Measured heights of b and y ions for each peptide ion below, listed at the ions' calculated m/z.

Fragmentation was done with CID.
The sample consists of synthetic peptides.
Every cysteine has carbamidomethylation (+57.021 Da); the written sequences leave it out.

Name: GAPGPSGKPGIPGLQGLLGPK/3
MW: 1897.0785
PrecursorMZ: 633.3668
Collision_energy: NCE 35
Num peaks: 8
490.300 100 y10^2
584.377 14 y6
808.480 71 y17^2
836.991 43 y18^2
885.517 14 y19^2
919.500 43 b11
921.036 29 y20^2
979.594 29 y10

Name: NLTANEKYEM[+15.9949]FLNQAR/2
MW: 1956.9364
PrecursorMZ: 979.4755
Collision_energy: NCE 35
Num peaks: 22
374.215 10 y3
488.258 40 y4
601.342 30 y5
643.305 20 b6
748.410 50 y6
771.400 40 b7
779.870 20 y12^2
792.872 10 b13^2
815.388 30 y13^2
856.901 20 b14^2
865.912 100 y14^2
892.420 20 b15^2
895.445 50 y7
922.454 50 y15^2
934.463 40 b8
1024.488 50 y8
1063.505 40 b9
1187.551 80 y9
1315.646 40 y10
1444.689 10 y11
1470.693 10 b12
1558.732 20 y12

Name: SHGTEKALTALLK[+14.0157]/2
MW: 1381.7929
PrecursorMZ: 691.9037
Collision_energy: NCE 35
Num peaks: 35
225.098 39 b2
274.213 8 y2
282.120 7 b3
320.656 2 b6^2
336.736 1 y6^2
356.175 2 b7^2
372.255 3 y7^2
383.167 11 b4
387.297 6 y3
412.717 5 b8^2
436.302 7 y8^2
458.334 11 y4
463.241 4 b9^2
498.759 7 b10^2
500.824 5 y9^2
512.210 23 b5
551.348 6 y10^2
555.301 17 b11^2
559.381 17 y5
579.858 69 y11^2
611.843 10 b12^2
640.305 23 b6
648.388 70 y12^2
672.465 35 y6
711.342 10 b7
743.503 57 y7
824.426 11 b8
871.598 47 y8
925.474 4 b9
996.511 6 b10
1000.640 26 y9
1101.688 30 y10
1109.595 9 b11
1158.709 100 y11
1222.679 9 b12

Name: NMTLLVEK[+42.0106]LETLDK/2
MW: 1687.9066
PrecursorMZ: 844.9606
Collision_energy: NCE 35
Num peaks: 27
246.091 3 b2
262.140 9 y2
347.138 5 b3
375.224 15 y3
460.222 6 b4
476.271 63 y4
558.811 1 y9^2
573.307 19 b5
605.314 58 y5
615.353 1 y10^2
672.375 26 b6
718.398 37 y6
722.419 8 y12^2
787.939 2 y13^2
801.417 12 b7
888.504 38 y7
971.523 22 b8
1017.546 100 y8
1084.607 44 b9
1116.615 82 y9
1213.650 55 b10
1229.699 55 y10
1314.697 16 b11
1342.783 24 y11
1427.781 9 b12
1443.830 20 y12
1542.808 11 b13

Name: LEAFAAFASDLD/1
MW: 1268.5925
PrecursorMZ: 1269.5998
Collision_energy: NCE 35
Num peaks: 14
461.239 1 b4
520.225 3 y5
532.277 3 b5
603.314 9 b6
667.293 13 y6
738.330 9 y7
750.382 21 b7
809.368 5 y8
821.419 30 b8
908.451 15 b9
956.436 6 y9
1023.478 65 b10
1027.473 5 y10
1136.562 100 b11

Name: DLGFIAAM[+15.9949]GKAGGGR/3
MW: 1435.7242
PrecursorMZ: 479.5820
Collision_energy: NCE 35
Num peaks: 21
229.118 20 b2
286.140 13 b3
301.672 2 y7^2
346.183 5 y4
375.190 4 y8^2
410.708 12 y9^2
417.220 12 y5
433.208 28 b4
446.227 70 y10^2
502.769 78 y11^2
510.763 14 b10^2
545.315 1 y6
546.292 25 b5
574.792 2 b12^2
576.303 14 y12^2
602.337 1 y7
603.303 1 b13^2
604.814 100 y13^2
617.329 6 b6
688.366 1 b7
835.402 1 b8

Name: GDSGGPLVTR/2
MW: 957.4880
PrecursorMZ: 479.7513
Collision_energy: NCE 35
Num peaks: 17
173.056 1 b2
175.119 2 y1
260.088 2 b3
276.167 30 y2
293.190 2 y5^2
317.109 2 b4
374.131 6 b5
375.235 8 y3
393.727 20 y8^2
471.183 100 b6
584.267 3 b7
585.372 19 y5
642.393 10 y6
683.336 15 b8
699.415 8 y7
784.384 2 b9
786.447 5 y8

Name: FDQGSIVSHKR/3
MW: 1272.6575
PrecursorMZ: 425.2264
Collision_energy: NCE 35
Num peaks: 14
175.119 3 y1
263.103 21 b2
264.156 4 y4^2
313.690 3 y5^2
370.232 3 y6^2
391.161 5 b3
413.748 31 y7^2
440.273 2 y3
442.259 37 y8^2
506.288 100 y9^2
527.305 6 y4
550.280 2 b10^2
563.802 44 y10^2
626.373 2 y5

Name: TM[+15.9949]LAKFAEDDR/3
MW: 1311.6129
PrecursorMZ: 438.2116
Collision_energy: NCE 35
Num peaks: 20
175.119 5 y1
249.090 10 b2
290.146 14 y2
303.130 1 y5^2
354.691 1 b6^2
362.174 5 b3
376.664 10 y6^2
390.210 4 b7^2
405.173 9 y3
454.731 1 b8^2
476.230 20 y8^2
512.244 8 b9^2
532.772 100 y9^2
534.215 15 y4
561.307 2 b5
569.758 3 b10^2
605.253 6 y5
606.290 11 y10^2
708.375 1 b6
752.321 4 y6

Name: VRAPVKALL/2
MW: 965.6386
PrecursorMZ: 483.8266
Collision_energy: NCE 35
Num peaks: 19
245.186 11 y2
256.177 7 b2
272.197 7 y5^2
316.223 3 y3
320.723 6 y6^2
326.219 7 b6^2
327.214 16 b3
356.242 2 y7^2
361.737 33 b7^2
418.279 100 b8^2
424.267 4 b4
434.292 44 y8^2
444.318 8 y4
523.335 28 b5
543.386 2 y5
640.439 2 y6
651.430 43 b6
711.476 4 y7
722.467 21 b7

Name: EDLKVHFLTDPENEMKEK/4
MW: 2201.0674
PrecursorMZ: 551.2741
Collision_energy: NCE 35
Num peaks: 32
245.077 1 b2
389.692 7 y6^2
404.250 2 y3
475.573 1 b12^3
486.256 1 b4
491.771 1 b8^2
494.238 10 y12^3
502.740 100 y8^2
513.588 1 b13^3
535.291 6 y4
539.924 3 y13^3
542.295 10 b9^2
560.253 1 y9^2
572.947 5 y14^3
599.809 13 b10^2
600.282 14 b15^3
610.777 9 y10^2
615.645 5 y15^3
642.980 1 b16^3
648.335 2 b11^2
653.340 9 y16^3
664.333 4 y5
667.319 12 y11^2
685.995 5 b17^3
691.682 4 y17^3
712.856 6 b12^2
722.383 2 b6
740.853 11 y12^2
769.878 1 b13^2
778.376 6 y6
834.399 1 b14^2
858.917 1 y14^2

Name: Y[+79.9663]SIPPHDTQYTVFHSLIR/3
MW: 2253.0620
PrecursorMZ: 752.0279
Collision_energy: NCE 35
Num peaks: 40
288.203 1 y2
313.193 2 y5^2
331.069 3 b2
386.727 2 y6^2
388.162 2 b6^2
401.287 2 y3
436.261 2 y7^2
444.153 2 b3
486.785 3 y8^2
488.319 7 y4
496.200 1 b8^2
541.206 2 b4
560.229 2 b9^2
568.317 4 y9^2
625.378 11 y5
632.346 3 y10^2
638.259 8 b5
641.761 5 b10^2
682.870 5 y11^2
692.284 5 b11^2
740.383 28 y12^2
741.819 2 b12^2
772.446 13 y6
775.317 1 b6
808.913 7 y13^2
815.353 2 b13^2
857.439 12 y14^2
871.515 6 y7
883.882 4 b14^2
890.344 4 b7
905.965 100 y15^2
927.398 4 b15^2
962.507 4 y16^2
972.562 4 y8
983.940 2 b16^2
991.392 3 b8
1006.023 5 y17^2
1040.482 5 b17^2
1119.451 2 b9
1282.514 1 b10

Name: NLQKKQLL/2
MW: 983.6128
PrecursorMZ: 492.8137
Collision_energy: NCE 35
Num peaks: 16
228.134 6 b2
242.648 3 b4^2
245.186 7 y2
356.193 13 b3
370.724 17 b6^2
373.245 2 y3
379.250 4 y6^2
427.266 30 b7^2
435.792 36 y7^2
484.288 100 b4
501.340 6 y4
612.383 6 b5
629.434 14 y5
740.441 15 b6
757.493 13 y6
853.525 1 b7

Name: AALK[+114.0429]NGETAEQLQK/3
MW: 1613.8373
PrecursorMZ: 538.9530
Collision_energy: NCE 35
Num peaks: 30
256.166 8 b3
258.661 1 y4^2
275.171 11 y2
323.182 2 y5^2
358.701 10 y6^2
388.255 12 y3
399.709 21 b7^2
409.224 40 y7^2
450.233 23 b8^2
473.746 6 y8^2
485.751 63 b9^2
498.303 21 b4
502.256 11 y9^2
516.314 27 y4
550.273 31 b10^2
559.278 17 y10^2
612.346 8 b5
614.302 12 b11^2
645.357 53 y5
669.368 8 b6
670.844 13 b12^2
680.347 47 y11^2
716.394 32 y6
734.873 100 b13^2
736.889 84 y12^2
772.407 9 y13^2
798.410 25 b7
817.441 31 y7
899.458 7 b8
970.495 2 b9